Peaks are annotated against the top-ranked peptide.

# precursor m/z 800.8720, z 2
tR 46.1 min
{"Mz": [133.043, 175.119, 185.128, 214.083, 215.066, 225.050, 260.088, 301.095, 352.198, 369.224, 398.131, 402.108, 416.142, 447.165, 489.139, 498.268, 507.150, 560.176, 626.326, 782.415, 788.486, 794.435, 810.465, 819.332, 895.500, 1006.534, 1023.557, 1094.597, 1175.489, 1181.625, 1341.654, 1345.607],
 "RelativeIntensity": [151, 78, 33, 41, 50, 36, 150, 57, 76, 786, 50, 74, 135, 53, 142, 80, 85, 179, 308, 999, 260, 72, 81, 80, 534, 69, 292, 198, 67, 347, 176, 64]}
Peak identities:
175.119  y1 +R
369.224  y3 +PP
498.268  y4 +E
626.326  y5 +Q
782.415  y7 +GV
895.500  y8 +L
1023.557  y9 +Q
1094.597  y10 +A
1181.625  y11 +S
1341.654  y12 +C(+57.02)
260.088  b2 +(+57.02)-DS
507.150  b4 +C(+57.02)S
819.332  b7 +AQL
352.198  y3-NH3
1006.534  y9-NH3
402.108  b3-H2O
489.139  b4-H2O
560.176  b5-H2O
447.165  internal C(+57.02)SAQ
133.043  imm C(cam)
Sequence: (+57.02)-DSC(+57.02)SAQLGVQEPPR [favoured]; or D(+57.02)SC(+57.02)SAQLGVQEPPR [outside chance]
Localization is not certain.
Precursor neutral mass: 1599.729 Da

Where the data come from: The sample analysed here came from Mus musculus. Recorded for this sample: material: soleus muscle fiber sarcoplasm, laser-microdissected; extract: tryptic digest. Digestion enzyme: trypsin. MS/MS acquired on Q Exactive.